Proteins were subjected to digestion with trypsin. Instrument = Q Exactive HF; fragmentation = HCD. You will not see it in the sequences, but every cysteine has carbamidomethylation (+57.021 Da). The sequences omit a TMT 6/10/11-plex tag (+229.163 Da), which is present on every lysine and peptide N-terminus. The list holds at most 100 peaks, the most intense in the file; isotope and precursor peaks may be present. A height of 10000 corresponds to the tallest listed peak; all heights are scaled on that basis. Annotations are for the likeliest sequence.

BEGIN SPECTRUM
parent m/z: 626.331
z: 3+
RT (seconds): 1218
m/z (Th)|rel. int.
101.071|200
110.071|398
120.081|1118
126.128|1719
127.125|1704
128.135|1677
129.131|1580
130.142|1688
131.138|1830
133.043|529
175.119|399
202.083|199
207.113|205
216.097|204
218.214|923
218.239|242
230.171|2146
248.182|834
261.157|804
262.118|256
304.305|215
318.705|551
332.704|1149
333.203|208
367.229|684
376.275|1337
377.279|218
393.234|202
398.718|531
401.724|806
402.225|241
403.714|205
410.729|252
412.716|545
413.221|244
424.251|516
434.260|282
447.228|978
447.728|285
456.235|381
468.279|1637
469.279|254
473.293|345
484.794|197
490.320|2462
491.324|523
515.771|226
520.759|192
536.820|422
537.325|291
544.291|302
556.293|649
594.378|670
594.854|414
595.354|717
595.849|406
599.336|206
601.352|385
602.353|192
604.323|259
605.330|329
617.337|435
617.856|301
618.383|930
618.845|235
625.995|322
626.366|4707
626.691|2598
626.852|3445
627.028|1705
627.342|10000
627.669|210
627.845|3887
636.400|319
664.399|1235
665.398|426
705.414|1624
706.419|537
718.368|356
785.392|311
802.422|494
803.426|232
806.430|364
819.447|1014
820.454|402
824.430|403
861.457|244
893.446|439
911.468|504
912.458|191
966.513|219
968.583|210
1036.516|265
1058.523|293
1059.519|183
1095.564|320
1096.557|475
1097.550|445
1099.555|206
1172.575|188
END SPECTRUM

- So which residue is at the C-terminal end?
  Lysine (K).

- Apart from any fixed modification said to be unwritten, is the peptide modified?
  No, none.

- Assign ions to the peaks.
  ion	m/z
y1	376.275
y2	490.320
y3	618.383
y4	705.414
y5	819.447
y6	966.513
b1	367.229
b2	468.279
b4	664.399
b4^2	332.704
b5	824.430
b5^2	412.716
b6	911.468
b6^2	456.235
b7	1058.523
b8	1172.575
y2-NH3	473.293
y3-NH3	601.352
y5-NH3	802.422
y5-NH3^2	401.724
y7-NH3	1036.516
b5-H2O	806.430
b5-H2O^2	403.714
b6-H2O	893.446
b6-H2O^2	447.228
b7-H2O^2	520.759
a4	636.400
int. NS	202.083
int. SQ	216.097
int. FN	262.118
Q immonium	101.071
H immonium	110.071
F immonium	120.081
C(cam) immonium	133.043
tag ion	230.171
reporter	126.128
reporter	127.125
reporter	128.135
reporter	129.131
reporter	130.142
reporter	131.138
b4^2 13C	333.203
y1 13C	377.279
y5-NH3^2 13C	402.225
b5^2 13C	413.221
b6-H2O^2 13C	447.728
b2 13C	469.279
y2 13C	491.324
y3-NH3 13C	602.353
b4 13C	665.398
y4 13C	706.419
y5-NH3 13C	803.426
y5 13C	820.454
b7 13C	1059.519

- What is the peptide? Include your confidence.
  - HTPVCSFNSQNK [0.99]

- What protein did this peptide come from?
  Germinal-center associated nuclear protein (Mcm3ap, A6JKD0), residues 975 to 986.